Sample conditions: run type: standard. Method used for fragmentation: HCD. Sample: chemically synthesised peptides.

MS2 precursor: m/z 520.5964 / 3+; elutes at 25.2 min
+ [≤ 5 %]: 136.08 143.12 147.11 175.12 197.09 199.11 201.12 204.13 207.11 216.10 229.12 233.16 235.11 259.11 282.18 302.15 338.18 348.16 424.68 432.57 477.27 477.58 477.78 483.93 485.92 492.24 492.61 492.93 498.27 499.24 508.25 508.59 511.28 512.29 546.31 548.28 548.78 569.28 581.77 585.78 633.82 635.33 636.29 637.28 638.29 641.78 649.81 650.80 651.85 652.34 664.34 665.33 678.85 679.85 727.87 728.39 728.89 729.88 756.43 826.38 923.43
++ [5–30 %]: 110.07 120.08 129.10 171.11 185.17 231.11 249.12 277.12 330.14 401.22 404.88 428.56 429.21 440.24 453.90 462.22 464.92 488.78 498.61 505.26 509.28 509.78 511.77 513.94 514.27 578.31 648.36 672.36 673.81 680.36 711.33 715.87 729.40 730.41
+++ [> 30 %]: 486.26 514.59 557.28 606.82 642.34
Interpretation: EFAVASRMVEHQR 0.99
Modifications: none
Theoretical neutral mass: 1558.7674 Da
Precursor mass error: -0.0 ppm
Explained intensity: 50%
Cleavages seen: 7 of 12
Precursor neutral mass: 1558.767 Da
Order not fixed by the main ion series: A5-V9, H11-Q12
Matched peaks:
y1: 175.12
y3: 440.24
y4: 569.28
y9²⁺: 557.28
y10²⁺: 606.82
y10³⁺: 404.88
y11²⁺: 642.34
y11³⁺: 428.56
y12²⁺: 715.87
y12³⁺: 477.58
b2: 277.12
b3: 348.16
y9-H2O²⁺: 548.28
y11-NH3²⁺: 633.82
b2-H2O: 259.11
b3-H2O: 330.14
b4-H2O: 429.21
a2: 249.12
precursor-H2O³⁺: 514.59
int(AV-CO): 143.12
int(AV): 171.11
int(VE-CO): 201.12
int(VE): 229.12
imm. H: 110.07
imm. F: 120.08